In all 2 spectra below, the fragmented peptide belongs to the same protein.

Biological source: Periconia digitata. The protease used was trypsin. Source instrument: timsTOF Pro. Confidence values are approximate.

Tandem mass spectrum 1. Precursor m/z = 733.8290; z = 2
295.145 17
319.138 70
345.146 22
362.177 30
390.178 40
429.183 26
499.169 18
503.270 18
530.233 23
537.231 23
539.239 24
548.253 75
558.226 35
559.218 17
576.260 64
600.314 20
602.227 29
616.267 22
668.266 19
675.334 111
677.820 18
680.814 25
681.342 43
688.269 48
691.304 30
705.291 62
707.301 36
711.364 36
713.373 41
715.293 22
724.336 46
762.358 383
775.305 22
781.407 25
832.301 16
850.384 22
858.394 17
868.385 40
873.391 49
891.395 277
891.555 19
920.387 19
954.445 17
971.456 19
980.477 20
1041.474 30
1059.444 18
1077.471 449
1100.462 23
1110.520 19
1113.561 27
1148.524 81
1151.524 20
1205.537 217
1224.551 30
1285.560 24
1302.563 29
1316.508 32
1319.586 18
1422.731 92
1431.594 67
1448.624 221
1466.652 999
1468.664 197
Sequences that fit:
1) FNGAWESGNEEVK - 99%
Marked peaks: 675.33 [y6], 762.36 [y7], 891.40 [y8], 1077.47 [y9], 539.24 [y9^2+], 1148.52 [y10], 1205.54 [y11], 1319.59 [y12], 319.14 [b3], 390.18 [b4], 576.26 [b5], 705.29 [b6], 873.39 [y8-H2O], 530.23 [y9-H2O^2+], 559.22 [b5-NH3], 688.27 [b6-NH3], 775.31 [b7-NH3], 1302.56 [b12-H2O], 1466.65 [prec], 429.18 [int NGAW]

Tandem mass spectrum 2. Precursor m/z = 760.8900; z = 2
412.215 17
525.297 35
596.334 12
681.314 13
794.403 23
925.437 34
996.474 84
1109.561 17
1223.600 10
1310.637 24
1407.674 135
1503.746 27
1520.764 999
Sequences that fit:
1) LPSNIAMLDNASFK - 99%
Marked peaks: 681.31 [y6], 794.40 [y7], 925.44 [y8], 996.47 [y9], 1109.56 [y10], 1223.60 [y11], 1310.64 [y12], 1407.67 [y13], 412.22 [b4], 525.30 [b5], 596.33 [b6], 1520.76 [prec]

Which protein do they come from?
protein disulfide-isomerase (PDIGIT_LOCUS14440, A0A9W4UUL9).

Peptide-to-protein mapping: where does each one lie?
LPSNIAMLDNASFK (202-215), FNGAWESGNEEVK (340-352).

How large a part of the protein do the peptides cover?
The sequence coverage is 27 of 424 residues, equal to 6%.